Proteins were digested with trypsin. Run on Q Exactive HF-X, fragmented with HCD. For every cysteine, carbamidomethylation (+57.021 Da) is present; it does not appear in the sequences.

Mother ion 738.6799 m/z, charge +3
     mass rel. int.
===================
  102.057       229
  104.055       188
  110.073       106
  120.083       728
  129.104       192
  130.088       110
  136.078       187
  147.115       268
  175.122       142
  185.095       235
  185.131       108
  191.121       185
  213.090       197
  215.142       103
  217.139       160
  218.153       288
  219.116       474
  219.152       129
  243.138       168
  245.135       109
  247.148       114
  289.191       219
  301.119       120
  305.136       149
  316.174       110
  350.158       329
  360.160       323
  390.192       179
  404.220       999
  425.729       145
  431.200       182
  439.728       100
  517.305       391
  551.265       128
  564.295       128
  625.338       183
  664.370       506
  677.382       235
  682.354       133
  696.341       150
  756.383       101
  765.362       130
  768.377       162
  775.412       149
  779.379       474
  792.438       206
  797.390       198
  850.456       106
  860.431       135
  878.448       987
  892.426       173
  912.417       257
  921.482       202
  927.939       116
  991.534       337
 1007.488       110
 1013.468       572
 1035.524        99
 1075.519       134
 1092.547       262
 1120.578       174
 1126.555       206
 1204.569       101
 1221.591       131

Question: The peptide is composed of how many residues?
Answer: 20 residues long.

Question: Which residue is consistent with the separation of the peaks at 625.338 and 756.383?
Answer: The residue mass of methionine (M) is 131.040, which matches the gap of 131.045.

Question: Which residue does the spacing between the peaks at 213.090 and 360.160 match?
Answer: Spacing 147.070 -> phenylalanine (F), residue mass 147.068.

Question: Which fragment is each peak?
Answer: 175.122 y1 +R | 625.338 y5 | 756.383 y6 +M | 1007.488 y8 +NH | 1120.578 y9 +L | 682.354 y12++ +GVS | 768.377 y14++ +GN(+0.98) | 892.426 y16++ +TM(+15.99) | 927.939 y17++ +A | 213.090 b2 +DP | 360.160 b3 +F | 431.200 b4 +A | 185.095 a2 | 104.055 Imm-M | 110.073 Imm-H | 120.083 Imm-F | 136.078 Imm-Y

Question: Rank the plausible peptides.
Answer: DPFATM(+15.99)GN(+0.98)GVSLNHMYSVTR
Estimated probability: 0.95

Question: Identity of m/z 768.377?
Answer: What appears at m/z 768.377 is y14++, namely the last 14 residues (GNGVSLNHMYSVTR), charge 2+.

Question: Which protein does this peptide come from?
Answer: Arginine deiminase (arcA, A0AAW8RAT9, Carnobacterium divergens), residues 164 to 183.

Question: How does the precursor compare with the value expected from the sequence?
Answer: The theoretical m/z is 738.6700, which gives an error of +13.4 ppm.